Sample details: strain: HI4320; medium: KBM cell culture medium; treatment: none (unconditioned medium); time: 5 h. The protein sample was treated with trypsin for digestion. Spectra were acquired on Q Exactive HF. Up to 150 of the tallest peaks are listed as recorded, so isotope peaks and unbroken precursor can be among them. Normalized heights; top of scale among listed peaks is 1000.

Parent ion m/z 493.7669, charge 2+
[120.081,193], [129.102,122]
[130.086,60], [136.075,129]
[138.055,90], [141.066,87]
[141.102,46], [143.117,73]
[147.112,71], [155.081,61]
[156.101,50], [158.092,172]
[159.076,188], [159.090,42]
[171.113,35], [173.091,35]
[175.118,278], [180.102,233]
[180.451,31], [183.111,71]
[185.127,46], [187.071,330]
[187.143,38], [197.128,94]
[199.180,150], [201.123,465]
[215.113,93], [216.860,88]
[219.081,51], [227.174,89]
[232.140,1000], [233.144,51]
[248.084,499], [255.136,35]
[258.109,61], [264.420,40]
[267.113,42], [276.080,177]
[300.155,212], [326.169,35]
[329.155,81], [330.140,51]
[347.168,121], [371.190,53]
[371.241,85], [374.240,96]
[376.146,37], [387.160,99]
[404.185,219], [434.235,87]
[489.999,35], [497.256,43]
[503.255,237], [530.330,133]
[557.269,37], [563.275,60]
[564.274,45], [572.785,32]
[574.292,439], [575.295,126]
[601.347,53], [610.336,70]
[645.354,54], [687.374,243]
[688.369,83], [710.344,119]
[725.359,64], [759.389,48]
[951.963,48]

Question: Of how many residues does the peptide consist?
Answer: It contains 10 residues.

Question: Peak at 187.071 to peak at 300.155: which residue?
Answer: A difference of 113.084 is observed; it matches leucine or isoleucine (L/I), residue mass 113.084.

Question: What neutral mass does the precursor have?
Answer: 985.519 Da, where the mass equals 2 times (m/z − 1.00728).

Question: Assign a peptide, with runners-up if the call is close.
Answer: GEILAVGN[Deamidated]GR
How sure: very strong

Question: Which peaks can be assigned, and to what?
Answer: 143.117 int(AV-CO) | 158.092 y1-NH3 | 159.076 a2 | 171.113 int(AV) | 175.118 y1 | 185.127 int(LA) | 187.071 b2 | 199.180 int(IL-CO) | 215.113 y2-NH3 | 227.174 int(IL) | 232.140 y2 | 233.144 y2 iso1 | 300.155 b3 | 329.155 y3-H2O | 330.140 y3-NH3 | 347.168 y3 | 387.160 y4-NH3 | 404.185 y4 | 503.255 y5 | 557.269 y6-NH3 | 574.292 y6 | 575.295 y6 iso1 | 687.374 y7